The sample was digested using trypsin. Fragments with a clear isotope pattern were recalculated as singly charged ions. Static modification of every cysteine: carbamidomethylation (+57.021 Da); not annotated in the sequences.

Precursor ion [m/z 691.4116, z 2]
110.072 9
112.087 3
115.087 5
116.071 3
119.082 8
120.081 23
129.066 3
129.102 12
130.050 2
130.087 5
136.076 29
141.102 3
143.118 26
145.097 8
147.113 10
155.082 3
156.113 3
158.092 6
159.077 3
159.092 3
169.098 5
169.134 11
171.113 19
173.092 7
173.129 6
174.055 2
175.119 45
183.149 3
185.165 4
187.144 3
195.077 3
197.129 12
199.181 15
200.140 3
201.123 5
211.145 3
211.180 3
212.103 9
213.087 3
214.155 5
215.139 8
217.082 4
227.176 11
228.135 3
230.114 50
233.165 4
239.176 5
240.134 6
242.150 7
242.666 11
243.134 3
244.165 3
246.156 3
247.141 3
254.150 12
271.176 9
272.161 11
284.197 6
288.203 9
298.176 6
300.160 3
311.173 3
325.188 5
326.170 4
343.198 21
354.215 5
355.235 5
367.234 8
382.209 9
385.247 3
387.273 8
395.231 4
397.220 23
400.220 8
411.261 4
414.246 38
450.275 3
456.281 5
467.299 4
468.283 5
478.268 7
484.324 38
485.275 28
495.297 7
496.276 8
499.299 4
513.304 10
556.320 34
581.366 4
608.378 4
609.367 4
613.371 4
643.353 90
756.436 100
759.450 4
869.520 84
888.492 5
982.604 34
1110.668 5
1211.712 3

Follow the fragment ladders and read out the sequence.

The precursor at m/z 691.4116 with charge 2+ has a neutral mass of 1380.809 Da.

y ions, from the C-terminus, starting at water plus a proton (19.018):
y1 175.119: +156.101 = R
y2 246.156: +71.037 = A
y4 414.246: +168.090 = a gap, perhaps A + P
y6 556.320: +142.074 = possibly A + A
y7 643.353: +87.033 = S
y8 756.436: +113.083 = L/I
y9 869.520: +113.084 = L/I
y10 982.604: +113.084 = L/I
y11 1110.668: +128.064 = Q
y12 1211.712: +101.044 = T
Whole peptide (MH+) minus the last y ion: 170.10 = a gap, perhaps A + V, or G + L/I

b-ion ladder, read starting at the N-terminus, from a single proton (1.007):
b2 171.113: +170.106 = a gap, perhaps A + V, or G + L/I
b3 272.161: +101.048 = T
b4 400.220: +128.059 = Q
b5 513.304: +113.084 = L/I

Putting the steps together: (170.106 Da)TQLLLS(142.074 Da)(168.090 Da)AR. This is not a full sequence. L stands for leucine or isoleucine, which have the same mass.

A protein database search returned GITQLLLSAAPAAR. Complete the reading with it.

GI weighs 170.106, for the gap of 170.106.
AA weighs 142.074, for the gap of 142.074.
PA weighs 168.090, for the gap of 168.090.
The peptide's calculated mass is 1380.809 Da.

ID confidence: secure, 99%
Matched peaks: R-NH3 immonium 112.087 | internal AP-CO 141.102 | a(2) 143.118 | y(1)-NH3 158.092 | internal SA 159.077 | internal AP 169.098 | b(2) 171.113 | internal LS-CO 173.129 | y(1) 175.119 | internal IT-CO 187.144 | internal IT-H2O 197.129 | internal LL-CO 199.181 | internal LS 201.123 | internal TQ-H2O 212.103 | internal QL-CO 214.155 | internal IT 215.139 | internal LL 227.176 | internal TQ 230.114 | internal AAP 240.134 | internal QL 242.150 | a(3) 244.165 | y(2) 246.156 | b(3)-H2O 254.150 | b(3) 272.161 | internal AAPA 311.173 | internal ITQ-H2O 325.188 | internal ITQ 343.198 | internal QLL 355.235 | b(4)-H2O 382.209 | internal LLSA 385.247 | y(4)-NH3 397.220 | b(4) 400.220 | y(4) 414.246 | internal ITQL 456.281 | b(5)-H2O 495.297 | b(5)-NH3 496.276 | b(5) 513.304 | y(6) 556.320 | b(6)-H2O 608.378 | b(6)-NH3 609.367 | y(7) 643.353 | y(8) 756.436 | y(9) 869.520 | y(10) 982.604 | y(11) 1110.668 | y(12) 1211.712